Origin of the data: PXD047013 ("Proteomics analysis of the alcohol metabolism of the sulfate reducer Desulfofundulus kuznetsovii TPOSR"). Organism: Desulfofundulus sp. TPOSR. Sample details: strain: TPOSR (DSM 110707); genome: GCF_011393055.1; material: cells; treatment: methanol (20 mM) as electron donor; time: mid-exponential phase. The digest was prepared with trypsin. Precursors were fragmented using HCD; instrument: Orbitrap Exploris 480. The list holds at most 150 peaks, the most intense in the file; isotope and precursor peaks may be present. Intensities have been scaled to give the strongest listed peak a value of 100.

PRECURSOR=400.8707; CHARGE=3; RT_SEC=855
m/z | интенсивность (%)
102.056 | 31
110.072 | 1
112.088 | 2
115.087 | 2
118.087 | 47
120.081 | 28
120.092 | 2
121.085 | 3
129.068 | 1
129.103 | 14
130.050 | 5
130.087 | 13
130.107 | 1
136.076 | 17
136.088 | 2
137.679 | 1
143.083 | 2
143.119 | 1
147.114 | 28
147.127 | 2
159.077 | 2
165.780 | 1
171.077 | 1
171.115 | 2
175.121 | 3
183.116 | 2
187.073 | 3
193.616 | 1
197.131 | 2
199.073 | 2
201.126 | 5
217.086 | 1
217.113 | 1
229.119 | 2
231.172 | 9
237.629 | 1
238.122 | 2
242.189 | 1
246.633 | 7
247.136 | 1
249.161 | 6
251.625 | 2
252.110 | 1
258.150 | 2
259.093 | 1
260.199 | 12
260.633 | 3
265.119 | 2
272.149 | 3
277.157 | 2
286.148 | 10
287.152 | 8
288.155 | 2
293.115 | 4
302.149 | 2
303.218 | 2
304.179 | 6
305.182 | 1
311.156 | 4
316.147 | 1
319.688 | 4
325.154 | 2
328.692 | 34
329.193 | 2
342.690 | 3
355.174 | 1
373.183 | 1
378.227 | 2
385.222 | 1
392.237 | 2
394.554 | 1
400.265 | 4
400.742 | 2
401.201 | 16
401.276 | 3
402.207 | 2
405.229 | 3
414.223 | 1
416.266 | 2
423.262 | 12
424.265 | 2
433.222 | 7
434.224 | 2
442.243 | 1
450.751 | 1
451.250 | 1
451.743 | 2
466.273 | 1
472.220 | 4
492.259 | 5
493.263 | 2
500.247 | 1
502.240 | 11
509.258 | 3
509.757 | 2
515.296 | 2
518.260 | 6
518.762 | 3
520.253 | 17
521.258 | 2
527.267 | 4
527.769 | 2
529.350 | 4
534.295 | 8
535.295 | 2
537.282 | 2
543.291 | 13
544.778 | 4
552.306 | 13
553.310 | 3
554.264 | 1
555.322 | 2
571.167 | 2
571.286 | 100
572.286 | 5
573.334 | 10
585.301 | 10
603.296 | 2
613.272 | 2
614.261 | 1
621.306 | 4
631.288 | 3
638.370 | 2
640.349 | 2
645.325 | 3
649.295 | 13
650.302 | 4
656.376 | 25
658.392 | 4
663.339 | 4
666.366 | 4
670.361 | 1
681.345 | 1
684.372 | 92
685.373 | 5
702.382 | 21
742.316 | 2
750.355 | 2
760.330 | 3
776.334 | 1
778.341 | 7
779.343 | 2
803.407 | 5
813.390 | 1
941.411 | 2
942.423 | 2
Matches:
#1 FRESEEYIK	99%
Formula: C54H81N13O18
Calculated mass: 1199.5823 Da
Mass error: +6.7 ppm
Explained intensity: 34%
Bonds covered: 8 of 8
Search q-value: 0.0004
Observed mass: 1199.590 Da
Stretches of unproven order: none
Identified fragments:
* 102.056 = imm E
* 112.088 = imm R-NH3
* 120.081 = imm F
* 121.085 = imm F iso1
* 129.103 = y1-H2O
* 130.087 = y1-NH3
* 130.107 = y1-H2O iso1
* 136.076 = imm Y
* 147.114 = y1
* 217.113 = b3^2
* 242.189 = y2-H2O
* 251.625 = b4-H2O^2
* 260.199 = y2
* 260.633 = b4^2
* 304.179 = b2
* 305.182 = b2 iso1
* 316.147 = b5-H2O^2
* 325.154 = b5^2
* 355.174 = RES-H2O internal
* 373.183 = RES internal
* 405.229 = a3
* 423.262 = y3
* 424.265 = y3 iso1
* 433.222 = b3
* 434.224 = b3 iso1
* 492.259 = a4
* 493.263 = a4 iso1
* 502.240 = b4-H2O
* 518.260 = y8-H2O^2
* 518.762 = y8-H2O^2 iso1
* 520.253 = b4
* 521.258 = b4 iso1
* 527.267 = y8^2
* 527.769 = y8^2 iso1
* 534.295 = y4-H2O
* 535.295 = y4-H2O iso1
* 552.306 = y4
* 553.310 = y4 iso1
* 621.306 = a5
* 631.288 = b5-H2O
* 649.295 = b5
* 650.302 = b5 iso1
* 663.339 = y5-H2O
* 681.345 = y5
* 760.330 = b6-H2O
* 778.341 = b6
* 779.343 = b6 iso1
* 941.411 = b7